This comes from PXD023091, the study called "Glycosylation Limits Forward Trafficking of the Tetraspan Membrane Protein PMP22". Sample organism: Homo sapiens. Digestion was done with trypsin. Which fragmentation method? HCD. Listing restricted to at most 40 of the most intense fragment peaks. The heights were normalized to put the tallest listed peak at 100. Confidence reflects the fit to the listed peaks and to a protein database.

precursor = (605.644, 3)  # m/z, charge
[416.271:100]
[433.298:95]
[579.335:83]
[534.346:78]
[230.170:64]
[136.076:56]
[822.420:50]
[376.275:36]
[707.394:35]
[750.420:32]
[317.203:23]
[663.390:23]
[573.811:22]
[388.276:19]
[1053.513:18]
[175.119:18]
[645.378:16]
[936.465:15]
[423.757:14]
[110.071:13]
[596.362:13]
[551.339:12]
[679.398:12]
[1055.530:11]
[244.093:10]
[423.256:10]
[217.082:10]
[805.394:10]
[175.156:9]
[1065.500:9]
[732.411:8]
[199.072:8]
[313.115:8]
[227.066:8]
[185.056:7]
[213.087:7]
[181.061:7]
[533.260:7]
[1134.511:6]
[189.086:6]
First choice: [TMT6plex]-SVYQDNESETGK[TMT6plex] (prob. 0.99)
Calculated monoisotopic mass: 1813.9100 Da; Matched intensity: 82%; Bonds covered: 11 of 11; From protein: Adhesion G protein-coupled receptor L2 (ADGRL2, O95490); Observed mass: 1813.910 Da; Order not fixed by the main ion series: none
Peak assignments:
136.076 immonium Y
189.086 int. ES-CO
199.072 int. ES-H2O
217.082 int. ES
230.170 cleaved tag
244.093 int. QD
317.203 b1
376.275 y1
388.276 a2
416.271 b2
433.298 y2
534.346 y3
551.339 a3
579.335 b3
645.378 y4-H2O
663.390 y4
679.398 a4
707.394 b4
732.411 y5-H2O
750.420 y5
805.394 b5-NH3
822.420 b5
936.465 b6
1065.500 b7